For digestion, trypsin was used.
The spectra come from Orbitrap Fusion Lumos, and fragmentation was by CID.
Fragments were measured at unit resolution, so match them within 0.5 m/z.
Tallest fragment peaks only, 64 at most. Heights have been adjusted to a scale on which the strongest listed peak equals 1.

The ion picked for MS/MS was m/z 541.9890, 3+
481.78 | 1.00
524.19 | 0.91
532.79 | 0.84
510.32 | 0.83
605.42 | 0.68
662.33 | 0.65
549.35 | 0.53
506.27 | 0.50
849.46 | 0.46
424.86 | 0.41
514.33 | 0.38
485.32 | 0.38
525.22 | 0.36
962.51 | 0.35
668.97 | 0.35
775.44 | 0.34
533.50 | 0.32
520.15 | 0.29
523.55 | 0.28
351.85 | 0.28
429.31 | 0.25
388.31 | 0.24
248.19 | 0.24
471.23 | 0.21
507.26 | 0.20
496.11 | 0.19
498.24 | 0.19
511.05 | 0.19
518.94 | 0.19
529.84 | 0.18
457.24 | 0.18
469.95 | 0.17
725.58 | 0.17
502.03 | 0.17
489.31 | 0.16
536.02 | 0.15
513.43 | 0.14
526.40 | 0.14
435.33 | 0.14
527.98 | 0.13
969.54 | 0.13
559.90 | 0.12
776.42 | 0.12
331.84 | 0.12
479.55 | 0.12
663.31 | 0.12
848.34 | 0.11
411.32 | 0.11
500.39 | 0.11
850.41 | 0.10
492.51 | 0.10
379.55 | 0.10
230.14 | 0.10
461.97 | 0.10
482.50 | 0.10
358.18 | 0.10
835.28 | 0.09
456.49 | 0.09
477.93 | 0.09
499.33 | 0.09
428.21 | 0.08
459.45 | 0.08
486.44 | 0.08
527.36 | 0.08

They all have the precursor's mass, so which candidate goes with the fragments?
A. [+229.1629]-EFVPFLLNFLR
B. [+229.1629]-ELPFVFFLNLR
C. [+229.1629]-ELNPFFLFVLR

Final answer: A, [+229.1629]-EFVPFLLNFLR. Match counts for b and y ions: 13 for A, 4 for B and 2 for C.

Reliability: 0.99
Matched peaks:
435.33  y3
549.35  y4
662.33  y5
331.84  y5++
775.44  y6
388.31  y6++
461.97  y7++
510.32  y8++
559.90  y9++
506.27  b2
605.42  b3
849.46  b5
962.51  b6
481.78  b6++
668.97  b9++
725.58  b10++
536.02  precursor-H2O+++
507.26  b2 13C
663.31  y5 13C
776.42  y6 13C
850.41  b5 13C